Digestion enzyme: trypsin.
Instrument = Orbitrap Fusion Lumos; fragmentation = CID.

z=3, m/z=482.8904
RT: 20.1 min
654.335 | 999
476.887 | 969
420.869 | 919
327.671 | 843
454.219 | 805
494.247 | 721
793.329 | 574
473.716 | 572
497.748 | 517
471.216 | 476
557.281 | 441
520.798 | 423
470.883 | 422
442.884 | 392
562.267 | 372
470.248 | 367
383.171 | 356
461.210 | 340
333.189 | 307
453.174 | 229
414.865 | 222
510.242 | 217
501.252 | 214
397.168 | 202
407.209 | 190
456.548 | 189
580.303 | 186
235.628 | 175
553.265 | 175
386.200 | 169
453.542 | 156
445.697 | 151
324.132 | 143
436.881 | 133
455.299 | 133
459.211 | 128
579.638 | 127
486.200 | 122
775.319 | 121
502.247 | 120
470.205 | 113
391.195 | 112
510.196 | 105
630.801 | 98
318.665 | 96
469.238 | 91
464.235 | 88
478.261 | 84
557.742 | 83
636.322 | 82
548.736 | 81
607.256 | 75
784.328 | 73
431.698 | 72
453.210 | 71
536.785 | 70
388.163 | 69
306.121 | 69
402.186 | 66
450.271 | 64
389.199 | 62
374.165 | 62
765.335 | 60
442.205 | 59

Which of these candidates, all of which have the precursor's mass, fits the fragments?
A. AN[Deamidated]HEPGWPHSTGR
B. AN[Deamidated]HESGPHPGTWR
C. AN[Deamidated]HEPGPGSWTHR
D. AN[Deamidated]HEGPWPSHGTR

It is D, AN[Deamidated]HEGPWPSHGTR. In terms of matched b and y ions, the counts are 14 for A, 5 for B, 6 for C and 18 for D.

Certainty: near certain, 98%
Explained peaks:
  333.189 y3
  470.248 y4
  235.628 y4++
  557.281 y5
  654.335 y6
  327.671 y6++
  469.238 y8++
  497.748 y9++
  562.267 y10++
  630.801 y11++
  420.869 y11+++
  459.211 y12+++
  324.132 b3
  453.174 b4
  510.196 b5
  607.256 b6
  793.329 b7
  397.168 b7++
  445.697 b8++
  557.742 b10++
  636.322 y6-H2O
  318.665 y6-H2O++
  553.265 y10-H2O++
  306.121 b3-H2O
  775.319 b7-H2O
  388.163 b7-H2O++
  548.736 b10-H2O++
  765.335 a7
  476.887 prec-H2O+++
  383.171 internal SHGT
  470.205 internal EGPW